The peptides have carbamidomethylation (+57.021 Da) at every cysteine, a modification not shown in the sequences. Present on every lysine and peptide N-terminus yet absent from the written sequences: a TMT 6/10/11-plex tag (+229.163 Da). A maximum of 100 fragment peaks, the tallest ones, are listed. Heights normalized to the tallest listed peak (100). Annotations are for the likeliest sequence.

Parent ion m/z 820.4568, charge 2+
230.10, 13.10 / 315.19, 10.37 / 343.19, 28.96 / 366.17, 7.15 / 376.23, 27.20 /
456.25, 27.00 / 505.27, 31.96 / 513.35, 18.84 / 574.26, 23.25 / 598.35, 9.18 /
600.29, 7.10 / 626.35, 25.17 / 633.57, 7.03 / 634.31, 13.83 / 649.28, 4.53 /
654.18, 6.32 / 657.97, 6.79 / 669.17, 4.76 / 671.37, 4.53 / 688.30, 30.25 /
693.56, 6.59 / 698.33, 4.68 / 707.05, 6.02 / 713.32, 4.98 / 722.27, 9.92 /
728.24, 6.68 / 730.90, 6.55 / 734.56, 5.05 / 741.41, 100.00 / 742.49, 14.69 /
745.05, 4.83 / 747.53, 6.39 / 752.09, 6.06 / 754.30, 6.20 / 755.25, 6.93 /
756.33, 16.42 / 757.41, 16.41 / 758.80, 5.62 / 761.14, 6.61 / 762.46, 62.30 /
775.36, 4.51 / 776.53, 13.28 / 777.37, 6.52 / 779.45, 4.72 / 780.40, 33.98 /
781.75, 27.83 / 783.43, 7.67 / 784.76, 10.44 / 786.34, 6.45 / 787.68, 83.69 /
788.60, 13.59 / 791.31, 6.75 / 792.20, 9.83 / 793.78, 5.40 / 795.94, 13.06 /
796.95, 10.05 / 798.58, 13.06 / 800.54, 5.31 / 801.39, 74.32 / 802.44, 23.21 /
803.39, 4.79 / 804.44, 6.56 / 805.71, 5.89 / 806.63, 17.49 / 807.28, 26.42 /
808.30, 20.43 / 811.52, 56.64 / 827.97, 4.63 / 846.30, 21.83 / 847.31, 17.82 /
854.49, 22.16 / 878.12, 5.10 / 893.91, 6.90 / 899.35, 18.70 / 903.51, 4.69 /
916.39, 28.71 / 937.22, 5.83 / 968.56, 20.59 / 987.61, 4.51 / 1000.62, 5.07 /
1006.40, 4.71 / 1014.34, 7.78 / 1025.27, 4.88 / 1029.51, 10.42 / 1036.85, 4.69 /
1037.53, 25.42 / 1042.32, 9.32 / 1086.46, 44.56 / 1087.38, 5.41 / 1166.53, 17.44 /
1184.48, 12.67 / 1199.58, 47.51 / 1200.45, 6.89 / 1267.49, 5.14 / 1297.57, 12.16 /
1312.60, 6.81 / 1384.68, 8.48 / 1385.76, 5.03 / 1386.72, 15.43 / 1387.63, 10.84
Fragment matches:
376.23 → y1
505.27 → y2
786.34 → y4
899.35 → y5
1014.34 → y6
1184.48 → y8
1297.57 → y9
649.28 → y9++
343.19 → b1
456.25 → b2
513.35 → b3
626.35 → b4
741.41 → b5
854.49 → b6
968.56 → b7
574.26 → y3-H3PO4
654.18 → y3-H2O
688.30 → y4-H3PO4
801.39 → y5-H3PO4
916.39 → y6-H3PO4
1029.51 → y7-H3PO4
1086.46 → y8-H3PO4
1199.58 → y9-H3PO4
600.29 → y9-H3PO4++
1037.53 → b8-H3PO4
315.19 → a1
598.35 → a4
1166.53 → y8-H2O or b9-H3PO4
811.52 → precursor-H2O++
742.49 → b5 isotope
802.44 → y5-H3PO4 isotope
1087.38 → y8-H3PO4 isotope
1200.45 → y9-H3PO4 isotope
Suggested sequence: IIGIDINS(ph)EK (prob. 0.99)
Formula: C64[13C]8H125N14[15N]2O24P
Monoisotopic mass: 1638.8999 Da
Intensity explained: 52%
Backbone bonds with an ion: 9 of 9
Source protein: All-trans-retinol dehydrogenase [NAD(+)] ADH4 (ADH4, P08319)
Residues the ladder does not order: none

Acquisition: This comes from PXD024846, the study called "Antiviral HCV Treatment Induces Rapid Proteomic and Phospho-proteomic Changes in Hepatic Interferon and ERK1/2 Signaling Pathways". Origin (species): Homo sapiens. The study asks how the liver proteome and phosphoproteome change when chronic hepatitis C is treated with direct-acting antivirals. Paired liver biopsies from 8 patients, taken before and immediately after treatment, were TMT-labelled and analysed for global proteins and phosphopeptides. Sample conditions: material: liver biopsy; clinical group: chronic hepatitis C virus infection; treatment: before and after direct-acting antiviral therapy mixed in TMT plex. Analysis was carried out on Orbitrap Fusion. MS2 resolution: low (0.5 m/z tolerance).